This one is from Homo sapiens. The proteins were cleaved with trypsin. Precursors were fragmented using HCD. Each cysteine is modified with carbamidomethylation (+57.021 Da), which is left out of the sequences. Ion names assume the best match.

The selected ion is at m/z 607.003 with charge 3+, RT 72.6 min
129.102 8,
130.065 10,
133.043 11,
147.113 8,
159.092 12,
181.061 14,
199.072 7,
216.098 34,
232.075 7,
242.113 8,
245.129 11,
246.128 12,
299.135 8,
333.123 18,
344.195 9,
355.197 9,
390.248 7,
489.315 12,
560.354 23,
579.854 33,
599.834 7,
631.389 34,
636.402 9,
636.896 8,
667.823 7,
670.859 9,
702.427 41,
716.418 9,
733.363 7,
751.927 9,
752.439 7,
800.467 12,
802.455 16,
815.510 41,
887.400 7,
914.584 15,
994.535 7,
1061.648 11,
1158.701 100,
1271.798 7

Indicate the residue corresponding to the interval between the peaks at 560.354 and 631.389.
Peak-to-peak difference 71.035; matches alanine (A), residue mass 71.037.

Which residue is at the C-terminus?
The residue is lysine (K).

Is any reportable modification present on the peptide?
No.

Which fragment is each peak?
- y1 +K, 147.113
- y3 +SR, 390.248
- y4 +V, 489.315
- y5 +A, 560.354
- y6 +A, 631.389
- y7 +A, 702.427
- y8 +L, 815.510
- y9 +V, 914.584
- y10 +F, 1061.648
- y11 +P, 1158.701
- y11++, 579.854
- y12++ +L, 636.402
- y13++ +C, 716.418
- y14++ +A, 751.927
- y15++ +T, 802.455
- b2 +SQ, 216.098
- y1-H2O, 129.102
- b2-NH3, 199.072
- b3-H2O, 299.135
- internal-AC, 232.075
- internal-PF, 245.129
- internal-TAC, 333.123
- internal-PFV, 344.195
- imm(C(cam)), 133.043

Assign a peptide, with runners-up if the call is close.
SQTACLPFVLAAAVSRK [confident]